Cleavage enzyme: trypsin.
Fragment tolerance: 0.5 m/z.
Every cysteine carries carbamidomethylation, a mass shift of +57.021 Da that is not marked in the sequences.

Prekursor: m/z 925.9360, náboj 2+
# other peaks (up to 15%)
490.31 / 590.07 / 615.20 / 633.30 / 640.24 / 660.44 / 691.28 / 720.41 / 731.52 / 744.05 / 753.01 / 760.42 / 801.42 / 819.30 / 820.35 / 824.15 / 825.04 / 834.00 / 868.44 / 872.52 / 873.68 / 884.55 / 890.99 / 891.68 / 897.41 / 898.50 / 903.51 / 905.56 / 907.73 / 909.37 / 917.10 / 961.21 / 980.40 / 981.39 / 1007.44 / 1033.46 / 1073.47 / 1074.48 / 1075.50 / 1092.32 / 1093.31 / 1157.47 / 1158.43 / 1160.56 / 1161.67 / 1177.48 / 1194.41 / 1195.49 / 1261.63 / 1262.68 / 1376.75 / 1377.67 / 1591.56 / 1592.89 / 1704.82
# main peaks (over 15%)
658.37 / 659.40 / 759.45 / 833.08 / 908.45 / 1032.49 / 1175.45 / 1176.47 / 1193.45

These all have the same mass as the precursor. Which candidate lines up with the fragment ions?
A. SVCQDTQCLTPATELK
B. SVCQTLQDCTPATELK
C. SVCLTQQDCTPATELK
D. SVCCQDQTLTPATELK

A fits best. Tally of matched b and y ions: 17 for A, 10 for B, 9 for C and 10 for D.

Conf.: very strong
Peaks accounted for:
490.31,y(4)
590.07,b(5)
658.37,y(6)
659.40,y(6)+i
691.28,b(6)
753.01,y(13)^2
759.45,y(7)
760.42,y(7)+i
801.42,b(7)-18
819.30,b(7)
820.35,b(7)+i
824.15,y(14)-18^2
833.08,y(14)^2
872.52,y(8)
873.68,y(8)+i
917.10,precursor-18^2
1032.49,y(9)
1033.46,y(9)+i
1074.48,b(9)-18
1092.32,b(9)
1093.31,b(9)+i
1160.56,y(10)
1161.67,y(10)+i
1175.45,b(10)-18
1193.45,b(10)
1194.41,b(10)+i
1261.63,y(11)
1262.68,y(11)+i
1376.75,y(12)
1377.67,y(12)+i
1591.56,b(14)
1704.82,b(15)